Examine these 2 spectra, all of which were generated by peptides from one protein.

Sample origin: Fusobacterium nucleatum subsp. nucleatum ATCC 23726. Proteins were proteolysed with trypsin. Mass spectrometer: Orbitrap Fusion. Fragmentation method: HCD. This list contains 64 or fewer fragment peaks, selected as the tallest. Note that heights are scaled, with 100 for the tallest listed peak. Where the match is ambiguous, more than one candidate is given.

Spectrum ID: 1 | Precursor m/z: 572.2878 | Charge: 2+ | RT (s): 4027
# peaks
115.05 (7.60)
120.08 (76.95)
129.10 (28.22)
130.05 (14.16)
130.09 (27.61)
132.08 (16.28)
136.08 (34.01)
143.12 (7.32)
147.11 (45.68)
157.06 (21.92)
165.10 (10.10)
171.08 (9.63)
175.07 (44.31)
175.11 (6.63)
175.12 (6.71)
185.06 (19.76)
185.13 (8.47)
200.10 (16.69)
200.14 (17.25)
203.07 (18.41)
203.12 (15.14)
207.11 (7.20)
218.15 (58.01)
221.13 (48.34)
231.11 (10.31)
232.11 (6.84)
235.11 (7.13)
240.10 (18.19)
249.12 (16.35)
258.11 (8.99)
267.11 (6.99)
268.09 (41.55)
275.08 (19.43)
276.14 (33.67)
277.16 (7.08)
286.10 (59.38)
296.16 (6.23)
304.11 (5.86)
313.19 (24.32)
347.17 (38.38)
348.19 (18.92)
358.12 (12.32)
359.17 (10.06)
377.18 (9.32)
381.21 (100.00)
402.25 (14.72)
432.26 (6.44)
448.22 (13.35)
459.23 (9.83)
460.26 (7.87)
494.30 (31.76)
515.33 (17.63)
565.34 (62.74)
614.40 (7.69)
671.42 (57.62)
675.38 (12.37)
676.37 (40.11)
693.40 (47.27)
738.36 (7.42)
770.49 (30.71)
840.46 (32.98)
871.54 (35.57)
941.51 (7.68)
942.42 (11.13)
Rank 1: DSTFQAIYAK
Probability: 0.99
Other possibilities: none
Peak assignments:
y3: 381.21
imm(F): 120.08
y5: 565.34
b3-H2O: 286.10
y2: 218.15
internal TF-CO: 221.13
y6: 693.40
y1: 147.11
a2: 175.07
y6-NH3: 676.37
internal FQA: 347.17
imm(Y): 136.08
internal FQ: 276.14
y7: 840.46
y4: 494.30
y1-H2O: 129.10
y1-NH3: 130.09
internal QAI: 313.19
b2-H2O: 185.06
internal AIY: 348.19
b2: 203.07
y2-H2O: 200.14
internal QA: 200.10
internal TF: 249.12
internal TFQA: 448.22
internal TF-H2O: 231.11
internal TFQ-H2O: 359.17
internal TFQ: 377.18
internal AI: 185.13
internal FQAI: 460.26
y8: 941.51
internal YA-CO: 207.11
internal YA: 235.11
internal IY: 277.16
b3: 304.11

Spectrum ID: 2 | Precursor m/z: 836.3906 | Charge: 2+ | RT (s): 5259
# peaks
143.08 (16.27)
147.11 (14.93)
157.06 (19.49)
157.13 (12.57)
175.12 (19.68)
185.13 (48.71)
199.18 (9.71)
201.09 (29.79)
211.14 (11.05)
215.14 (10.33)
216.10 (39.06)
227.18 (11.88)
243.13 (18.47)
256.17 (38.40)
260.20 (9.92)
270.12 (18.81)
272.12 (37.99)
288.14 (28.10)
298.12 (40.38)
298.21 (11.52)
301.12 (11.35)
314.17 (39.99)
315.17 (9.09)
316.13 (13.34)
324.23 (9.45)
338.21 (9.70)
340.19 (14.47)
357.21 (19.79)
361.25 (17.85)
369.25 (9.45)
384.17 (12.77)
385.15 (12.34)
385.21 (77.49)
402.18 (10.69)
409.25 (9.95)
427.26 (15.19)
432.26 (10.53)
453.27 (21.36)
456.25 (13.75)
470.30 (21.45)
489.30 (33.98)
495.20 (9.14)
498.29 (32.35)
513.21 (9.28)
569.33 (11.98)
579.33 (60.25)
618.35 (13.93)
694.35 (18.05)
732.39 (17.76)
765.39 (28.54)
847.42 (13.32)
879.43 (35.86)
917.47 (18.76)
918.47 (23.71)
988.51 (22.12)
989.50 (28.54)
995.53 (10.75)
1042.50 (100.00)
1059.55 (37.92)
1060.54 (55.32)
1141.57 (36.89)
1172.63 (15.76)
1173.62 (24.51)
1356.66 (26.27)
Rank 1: EWSQVYNADFSVAR
Probability: 0.99
Other possibilities: none
Peak assignments:
y9: 1042.50
y5: 579.33
b2-H2O: 298.12
y10: 1141.57
y8: 879.43
y7: 765.39
a2: 288.14
y12: 1356.66
y1: 175.12
y6: 694.35
b2: 316.13
internal WSQ-H2O: 384.17
b3-H2O: 385.15
internal NAD: 301.12
internal WSQ: 402.18
y4: 432.26
b4-H2O: 513.21

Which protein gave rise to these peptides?
N-acetyl sugar amidotransferase (HMPREF0397_1941, D5RFF6).

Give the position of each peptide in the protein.
DSTFQAIYAK (71-80), EWSQVYNADFSVAR (240-253).

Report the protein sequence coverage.
The peptides cover 24 of the 374 residues, i.e. 6%.